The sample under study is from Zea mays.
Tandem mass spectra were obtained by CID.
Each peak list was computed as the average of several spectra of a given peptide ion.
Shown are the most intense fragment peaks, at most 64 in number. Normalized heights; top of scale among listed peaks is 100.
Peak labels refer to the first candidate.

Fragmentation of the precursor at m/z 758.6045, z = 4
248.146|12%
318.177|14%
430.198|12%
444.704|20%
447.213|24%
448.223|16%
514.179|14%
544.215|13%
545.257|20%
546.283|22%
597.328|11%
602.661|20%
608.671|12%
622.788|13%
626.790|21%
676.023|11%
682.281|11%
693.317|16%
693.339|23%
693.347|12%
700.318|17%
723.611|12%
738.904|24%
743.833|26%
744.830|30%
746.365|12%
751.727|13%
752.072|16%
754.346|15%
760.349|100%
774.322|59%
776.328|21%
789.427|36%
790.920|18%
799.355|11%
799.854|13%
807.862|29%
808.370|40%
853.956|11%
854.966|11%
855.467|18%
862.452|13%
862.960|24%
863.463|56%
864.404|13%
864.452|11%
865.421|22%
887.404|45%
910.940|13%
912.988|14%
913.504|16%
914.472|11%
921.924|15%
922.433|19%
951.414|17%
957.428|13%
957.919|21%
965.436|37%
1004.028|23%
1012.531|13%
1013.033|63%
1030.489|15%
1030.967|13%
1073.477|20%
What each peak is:
| m/z | ion |
|---|---|
| 545.257 | y8^2+ |
| 626.790 | y9^2+ +Y |
| 700.318 | y10^2+ +F |
| 743.833 | y11^2+ +S |
| 807.862 | y12^2+ +Q |
| 864.404 | y13^2+ +L |
| 921.924 | y14^2+ +D |
| 965.436 | y15^2+ +S |
| 774.322 | b6 |
| 887.404 | b7 +I |
| 799.355 | y12-NH3^2+ |
| 514.179 | b4-H2O |
| 754.346 | prec-NH3^4+ |
| 799.854 | y12-NH3^2+ iso1 |
| 808.370 | y12^2+ iso1 |
| 922.433 | y14^2+ iso1 |
Leading candidate: (ac)-MDDKELISQSDLQSFYQQQQQHHR (0.80) or MDDK(ac)ELISQSDLQSFYQQQQQHHR (0.10)
Localization is not certain.